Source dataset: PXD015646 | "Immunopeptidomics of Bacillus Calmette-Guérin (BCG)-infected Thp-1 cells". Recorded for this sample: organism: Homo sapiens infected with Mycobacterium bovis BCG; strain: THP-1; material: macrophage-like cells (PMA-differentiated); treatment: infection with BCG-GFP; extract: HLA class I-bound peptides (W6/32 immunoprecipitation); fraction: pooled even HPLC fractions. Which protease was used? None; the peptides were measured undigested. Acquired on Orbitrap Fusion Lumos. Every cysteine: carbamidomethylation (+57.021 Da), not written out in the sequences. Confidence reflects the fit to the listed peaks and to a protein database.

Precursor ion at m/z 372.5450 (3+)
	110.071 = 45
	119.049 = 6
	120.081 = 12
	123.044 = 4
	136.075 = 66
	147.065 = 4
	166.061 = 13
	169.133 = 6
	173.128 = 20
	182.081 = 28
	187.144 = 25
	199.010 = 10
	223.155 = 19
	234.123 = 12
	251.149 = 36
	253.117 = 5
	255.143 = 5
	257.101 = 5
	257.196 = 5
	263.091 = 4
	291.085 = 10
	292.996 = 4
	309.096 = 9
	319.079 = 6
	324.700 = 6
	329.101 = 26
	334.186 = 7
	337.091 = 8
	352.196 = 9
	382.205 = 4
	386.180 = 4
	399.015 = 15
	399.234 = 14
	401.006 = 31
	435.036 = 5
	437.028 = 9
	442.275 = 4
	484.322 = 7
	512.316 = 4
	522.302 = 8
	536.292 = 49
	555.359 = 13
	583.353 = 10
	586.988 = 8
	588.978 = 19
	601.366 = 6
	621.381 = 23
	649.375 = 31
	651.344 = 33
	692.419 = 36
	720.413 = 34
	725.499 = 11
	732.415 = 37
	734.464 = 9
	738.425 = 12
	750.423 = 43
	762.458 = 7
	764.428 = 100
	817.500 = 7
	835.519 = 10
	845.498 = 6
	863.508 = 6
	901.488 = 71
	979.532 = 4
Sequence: TLHLERLAY - firm, 99%
Molecular formula: C51H82N14O14
Share of listed intensity explained: 55%
Source protein: Melanoma antigen preferentially expressed in tumors (PRAME, P78395)
Protein positions: 454-462
Peak annotations:
| m/z | ion |
|---|---|
| 110.071 | Imm-H |
| 136.075 | Imm-Y |
| 182.081 | y1 |
| 187.144 | a2 |
| 223.155 | internal LH-CO |
| 251.149 | internal LH |
| 253.117 | y2 |
| 334.186 | b3-H2O |
| 352.196 | b3 |
| 399.234 | internal LER |
| 512.316 | internal LERL |
| 522.302 | y4 |
| 536.292 | internal HLER |
| 651.344 | y5 |
| 732.415 | b6-H2O |
| 750.423 | b6 |
| 764.428 | y6 |
| 845.498 | b7-H2O |
| 863.508 | b7 |
| 901.488 | y7 |